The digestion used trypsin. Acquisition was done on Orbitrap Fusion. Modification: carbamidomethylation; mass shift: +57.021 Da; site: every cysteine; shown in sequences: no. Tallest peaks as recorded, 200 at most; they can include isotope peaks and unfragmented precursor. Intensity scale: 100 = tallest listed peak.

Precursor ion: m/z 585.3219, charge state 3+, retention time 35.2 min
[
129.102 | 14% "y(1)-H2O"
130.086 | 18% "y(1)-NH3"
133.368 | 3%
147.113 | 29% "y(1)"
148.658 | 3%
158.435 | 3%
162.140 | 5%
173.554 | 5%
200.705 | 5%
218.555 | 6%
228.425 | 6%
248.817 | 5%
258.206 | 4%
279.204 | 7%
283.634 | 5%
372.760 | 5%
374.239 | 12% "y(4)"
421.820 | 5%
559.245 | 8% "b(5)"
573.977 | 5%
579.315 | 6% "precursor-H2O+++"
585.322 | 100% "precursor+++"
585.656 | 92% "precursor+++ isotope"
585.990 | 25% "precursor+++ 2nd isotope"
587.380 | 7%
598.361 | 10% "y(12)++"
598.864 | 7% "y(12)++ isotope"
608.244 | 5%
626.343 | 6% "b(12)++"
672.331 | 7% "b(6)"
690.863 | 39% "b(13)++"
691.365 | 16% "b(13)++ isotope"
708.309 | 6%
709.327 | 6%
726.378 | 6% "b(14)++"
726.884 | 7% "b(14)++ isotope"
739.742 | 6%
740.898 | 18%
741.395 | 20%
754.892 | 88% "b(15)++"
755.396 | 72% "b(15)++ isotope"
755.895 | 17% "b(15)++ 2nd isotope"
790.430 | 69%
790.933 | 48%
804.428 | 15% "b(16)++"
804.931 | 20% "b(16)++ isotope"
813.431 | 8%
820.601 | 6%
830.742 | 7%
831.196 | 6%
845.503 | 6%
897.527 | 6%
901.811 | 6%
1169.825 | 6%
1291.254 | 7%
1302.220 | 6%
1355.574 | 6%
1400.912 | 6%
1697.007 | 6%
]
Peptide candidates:
- ASERDLPARLAAEAGVK (strong, 90%)
Precursor error: -2.5 ppm | Intensity explained: 64%